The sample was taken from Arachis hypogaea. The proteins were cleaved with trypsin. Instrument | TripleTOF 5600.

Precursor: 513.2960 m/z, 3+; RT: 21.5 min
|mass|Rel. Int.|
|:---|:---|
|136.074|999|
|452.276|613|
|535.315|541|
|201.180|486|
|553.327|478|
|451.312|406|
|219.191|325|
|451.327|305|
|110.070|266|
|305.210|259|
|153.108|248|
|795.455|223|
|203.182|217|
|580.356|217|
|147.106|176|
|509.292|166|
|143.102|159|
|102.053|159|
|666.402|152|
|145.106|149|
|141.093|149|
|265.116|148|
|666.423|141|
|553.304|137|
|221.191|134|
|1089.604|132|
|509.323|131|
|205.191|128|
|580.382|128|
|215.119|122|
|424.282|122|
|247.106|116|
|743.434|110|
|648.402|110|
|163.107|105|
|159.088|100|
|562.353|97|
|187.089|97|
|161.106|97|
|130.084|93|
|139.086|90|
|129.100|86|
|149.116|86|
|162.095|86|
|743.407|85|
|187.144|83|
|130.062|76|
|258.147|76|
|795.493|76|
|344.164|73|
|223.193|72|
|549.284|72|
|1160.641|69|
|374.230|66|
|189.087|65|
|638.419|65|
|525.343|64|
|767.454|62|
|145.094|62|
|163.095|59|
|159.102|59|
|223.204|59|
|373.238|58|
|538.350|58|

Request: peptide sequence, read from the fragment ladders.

Charge 3+ and m/z 513.2960 put the neutral mass of the precursor at 1536.866 Da.

The y ladder begins at 19.018 (water plus a proton) and is read from the C-terminus:
y1 451.312: +432.294 = K(+304.21)
y2 580.356: +129.044 = E
y3 743.434: +163.078 = Y
Spacing between the final y ion and MH+: 794.44 = a gap, not read here

For the b series, read from the N-terminus and start from a proton (1.007):
b1 452.276: +451.269 = F with the terminal +304.21
b2 553.327: +101.051 = T
b3 666.423: +113.096 = L/I
b4 795.455: +129.032 = E
Last b -> MH+ - H2O (whole peptide): 724.41 = a gap, not read here

The peptide (+304.21)-FTIEYEK(+304.21) is the match, with a theoretical mass of 1536.865 Da. The masses do not tell L from I, so that choice is not read from the ladders.

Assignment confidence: very high, 99%
Labelled peaks:
* 136.074 = Y immonium
* 305.210 = tag ion
* 424.282 = a1
* 451.312 = y1
* 452.276 = b1
* 525.343 = a2
* 535.315 = b2-H2O
* 553.327 = b2
* 562.353 = y2-H2O
* 580.356 = y2
* 638.419 = a3
* 648.402 = b3-H2O
* 666.423 = b3
* 743.434 = y3
* 767.454 = a4
* 795.455 = b4